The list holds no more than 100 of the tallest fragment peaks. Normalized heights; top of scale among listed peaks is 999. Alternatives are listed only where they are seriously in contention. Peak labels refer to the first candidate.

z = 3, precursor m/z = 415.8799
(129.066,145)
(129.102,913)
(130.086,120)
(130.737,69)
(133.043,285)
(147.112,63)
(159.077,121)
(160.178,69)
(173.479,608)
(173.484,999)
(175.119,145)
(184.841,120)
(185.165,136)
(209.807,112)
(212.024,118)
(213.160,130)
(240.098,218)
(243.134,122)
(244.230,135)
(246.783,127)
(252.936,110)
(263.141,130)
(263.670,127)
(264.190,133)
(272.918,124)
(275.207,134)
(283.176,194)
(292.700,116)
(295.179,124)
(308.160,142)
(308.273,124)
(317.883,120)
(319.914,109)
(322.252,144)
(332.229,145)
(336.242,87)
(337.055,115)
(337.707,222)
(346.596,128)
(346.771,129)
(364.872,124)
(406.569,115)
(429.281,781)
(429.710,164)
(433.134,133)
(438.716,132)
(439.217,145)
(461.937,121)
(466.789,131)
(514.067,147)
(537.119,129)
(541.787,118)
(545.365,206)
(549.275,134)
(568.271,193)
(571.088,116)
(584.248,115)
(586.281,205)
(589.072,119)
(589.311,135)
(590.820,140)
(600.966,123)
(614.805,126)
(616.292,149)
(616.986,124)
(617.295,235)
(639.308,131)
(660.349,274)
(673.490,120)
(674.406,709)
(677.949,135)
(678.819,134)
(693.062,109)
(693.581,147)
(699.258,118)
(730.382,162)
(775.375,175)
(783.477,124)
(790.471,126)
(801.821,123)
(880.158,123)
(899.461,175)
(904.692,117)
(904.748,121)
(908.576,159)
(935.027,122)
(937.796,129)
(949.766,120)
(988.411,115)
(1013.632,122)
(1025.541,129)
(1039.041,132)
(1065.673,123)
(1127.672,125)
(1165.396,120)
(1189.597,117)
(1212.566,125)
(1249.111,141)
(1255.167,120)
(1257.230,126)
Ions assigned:
129.102 → y1-H2O
130.086 → y1-NH3
133.043 → imm(C(cam))
147.112 → y1
240.098 → b2-NH3
275.207 → y2
332.229 → y3
429.281 → y4
429.710 → y8-H2O^2
438.716 → y8^2
439.217 → y8^2+i
568.271 → b5-H2O
586.281 → b5
589.311 → y5
639.308 → b6-H2O
660.349 → y6
775.375 → y7
Candidate peptides:
* QQITDAC[+57.0215]PGKK (0.99)
PTMs: carbamidomethylation on C7
Precursor mass error: -0.4 ppm
Protein: Asparagine synthetase [glutamine-hydrolyzing] (CHLRE_01g004300v5, A8JG07)
Neutral mass: 1244.618 Da
Order taken from the database: Q1-I3

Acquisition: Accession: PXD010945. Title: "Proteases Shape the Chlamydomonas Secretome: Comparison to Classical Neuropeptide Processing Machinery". The material is from Chlamydomonas reinhardtii. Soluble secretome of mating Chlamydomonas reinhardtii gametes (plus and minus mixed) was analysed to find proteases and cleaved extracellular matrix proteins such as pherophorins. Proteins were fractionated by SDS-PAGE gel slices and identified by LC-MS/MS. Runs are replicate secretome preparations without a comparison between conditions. Cleavage enzyme: trypsin. The peptide ions were fragmented by HCD; the mass spectrometer was Orbitrap Fusion.